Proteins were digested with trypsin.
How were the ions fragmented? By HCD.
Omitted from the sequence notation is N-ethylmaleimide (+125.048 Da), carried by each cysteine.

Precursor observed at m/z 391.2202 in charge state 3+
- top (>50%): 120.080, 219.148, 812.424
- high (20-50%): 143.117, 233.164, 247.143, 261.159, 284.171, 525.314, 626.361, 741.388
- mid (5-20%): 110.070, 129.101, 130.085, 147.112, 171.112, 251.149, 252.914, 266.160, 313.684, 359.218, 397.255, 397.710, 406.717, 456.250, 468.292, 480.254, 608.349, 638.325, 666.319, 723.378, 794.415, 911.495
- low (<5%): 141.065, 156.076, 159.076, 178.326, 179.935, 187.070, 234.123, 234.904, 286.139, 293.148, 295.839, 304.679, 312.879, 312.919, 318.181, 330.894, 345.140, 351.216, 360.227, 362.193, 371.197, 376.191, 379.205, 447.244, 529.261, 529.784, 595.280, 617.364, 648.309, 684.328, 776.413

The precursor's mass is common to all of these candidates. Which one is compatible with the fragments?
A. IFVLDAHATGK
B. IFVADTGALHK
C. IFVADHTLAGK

Option: B; peptide: IFVADTGALHK. Matched b and y fragment ions: 8 for A, 16 for B and 12 for C.

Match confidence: very strong
Peak labels: imm H = 110.07, imm F = 120.08, y1-H2O = 129.10, y1-NH3 = 130.09, internal TG-H2O = 141.07, internal VA-CO = 143.12, y1 = 147.11, internal TG = 159.08, internal VA = 171.11, internal AD = 187.07, internal FV-CO = 219.15, a2 = 233.16, internal FV = 247.14, internal LH = 251.15, b2 = 261.16, y2-H2O = 266.16, y2 = 284.17, internal VAD = 286.14, y6-H2O++ = 304.68, y6++ = 313.68, internal FVA = 318.18, internal ADTG = 345.14, b3 = 360.23, y7-H2O++ = 362.19, y7++ = 371.20, internal GALH = 379.21, y3 = 397.26, y8-H2O++ = 397.71, y8++ = 406.72, y9-H2O++ = 447.24, y9++ = 456.25, y4 = 468.29, y5 = 525.31, y10++ = 529.78, y6-H2O = 608.35, y6 = 626.36, y7-H2O = 723.38, y7 = 741.39, y8-H2O = 794.42, y8 = 812.42, y9 = 911.50